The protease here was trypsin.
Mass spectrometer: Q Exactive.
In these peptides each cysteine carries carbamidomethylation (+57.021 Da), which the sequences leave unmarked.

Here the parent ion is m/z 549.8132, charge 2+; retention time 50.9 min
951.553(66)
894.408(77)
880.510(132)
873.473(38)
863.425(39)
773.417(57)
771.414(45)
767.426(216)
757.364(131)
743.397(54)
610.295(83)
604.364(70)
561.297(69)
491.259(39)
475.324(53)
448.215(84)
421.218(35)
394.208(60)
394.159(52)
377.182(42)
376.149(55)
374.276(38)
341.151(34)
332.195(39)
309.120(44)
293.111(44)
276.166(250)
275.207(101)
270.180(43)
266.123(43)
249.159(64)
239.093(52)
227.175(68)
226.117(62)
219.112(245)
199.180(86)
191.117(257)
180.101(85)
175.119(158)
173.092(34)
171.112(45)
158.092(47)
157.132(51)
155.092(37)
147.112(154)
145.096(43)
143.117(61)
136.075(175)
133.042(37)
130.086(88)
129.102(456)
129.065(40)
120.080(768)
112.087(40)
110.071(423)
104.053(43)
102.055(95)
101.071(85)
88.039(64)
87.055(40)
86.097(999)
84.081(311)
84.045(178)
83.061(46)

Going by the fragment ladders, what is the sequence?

The uncharged mass of the precursor at m/z 549.8132 (2+) is 1097.612 Da.

Stepping through the y ions from the C-terminus, beginning from water plus a proton (19.018):
y1 147.112: +128.094 = K
y2 275.207: +128.095 = K
y3 374.276: +99.069 = V
y4 475.324: +101.048 = T
y5 604.364: +129.040 = E
y6 767.426: +163.062 = Y
y7 880.510: +113.084 = L/I
y8 951.553: +71.043 = A
From the end of the y ladder to the whole peptide (MH+): 147.07 = F

Here is the b series, read from the N-terminus and starting from a proton (1.007):
b2 219.112: +218.105 = a gap consistent with A + F
b3 332.195: +113.083 = L/I

Peptide: FAIYETVKK | calculated mass: 1097.612 Da. Note that the steps do not separate L from I.

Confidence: confident, 99%
Fragment assignments: imm. L/I at 86.097 | imm. F at 120.080 | y1-H2O at 129.102 | imm. K-NH3 at 84.081 | a2 at 191.117 | b2 at 219.112 | y6 at 767.426 | imm. E-H2O at 84.045 | imm. Y at 136.075 | y1 at 147.112 | y7 at 880.510 | y2 at 275.207 | imm. E at 102.055 | y1-NH3 at 130.086 | y5 at 604.364 | y8 at 951.553 | internal YET-H2O at 376.149 | y4 at 475.324 | internal YET at 394.159 | internal YE at 293.111 | b3 at 332.195 | y3 at 374.276